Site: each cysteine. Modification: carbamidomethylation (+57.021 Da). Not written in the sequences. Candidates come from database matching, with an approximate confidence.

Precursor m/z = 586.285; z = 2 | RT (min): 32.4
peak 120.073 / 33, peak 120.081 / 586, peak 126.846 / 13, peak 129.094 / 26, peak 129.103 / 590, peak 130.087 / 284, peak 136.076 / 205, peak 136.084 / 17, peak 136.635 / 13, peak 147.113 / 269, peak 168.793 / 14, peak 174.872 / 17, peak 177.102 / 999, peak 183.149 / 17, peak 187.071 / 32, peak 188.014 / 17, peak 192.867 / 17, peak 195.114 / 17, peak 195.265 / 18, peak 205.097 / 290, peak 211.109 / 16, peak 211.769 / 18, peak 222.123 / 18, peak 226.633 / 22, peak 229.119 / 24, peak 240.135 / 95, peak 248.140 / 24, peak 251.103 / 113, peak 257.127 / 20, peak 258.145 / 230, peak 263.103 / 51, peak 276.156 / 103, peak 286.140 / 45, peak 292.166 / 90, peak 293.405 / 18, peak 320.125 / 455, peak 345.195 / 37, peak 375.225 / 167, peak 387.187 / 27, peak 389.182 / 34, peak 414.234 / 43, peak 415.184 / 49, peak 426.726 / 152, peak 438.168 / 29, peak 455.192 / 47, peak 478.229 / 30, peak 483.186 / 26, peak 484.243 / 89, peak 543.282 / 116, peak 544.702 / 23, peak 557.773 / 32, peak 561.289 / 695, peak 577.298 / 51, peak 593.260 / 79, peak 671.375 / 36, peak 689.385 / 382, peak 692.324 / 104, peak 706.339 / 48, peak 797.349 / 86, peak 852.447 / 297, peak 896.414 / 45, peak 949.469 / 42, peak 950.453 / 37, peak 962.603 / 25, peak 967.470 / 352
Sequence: GFDYKGEVEK
How sure: 0.99
Modified residues: none
Molecular formula: C53H78N12O18
Calculated mass: 1170.5557 Da
Matched intensity: 88%
Bond coverage: 8 of 9
Taxon: Homo sapiens
Observed mass: 1170.555 Da
Peak identities:
  120.08 immonium F
  129.10 y1-18
  130.09 y1-17
  136.08 immonium Y
  147.11 y1
  177.10 a2
  187.07 GE internal
  205.10 b2
  211.11 EV-18 internal
  229.12 EV internal
  258.15 y2-18
  263.10 FD internal
  276.16 y2
  286.14 GEV internal
  292.17 YK internal
  320.13 b3
  345.20 y6^2
  375.23 y3
  414.23 KGEV internal
  415.18 GEVE internal
  426.73 y7^2
  455.19 a4
  478.23 YKGE internal
  483.19 b4
  484.24 y8^2
  543.28 y5-18
  557.77 y9^2
  561.29 y5
  671.38 y6-18
  689.39 y6
  797.35 b7
  852.45 y7
  896.41 b8
  949.47 y8-18
  950.45 y8-17
  967.47 y8

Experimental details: Sample origin: Homo sapiens. Precursors were fragmented using HCD.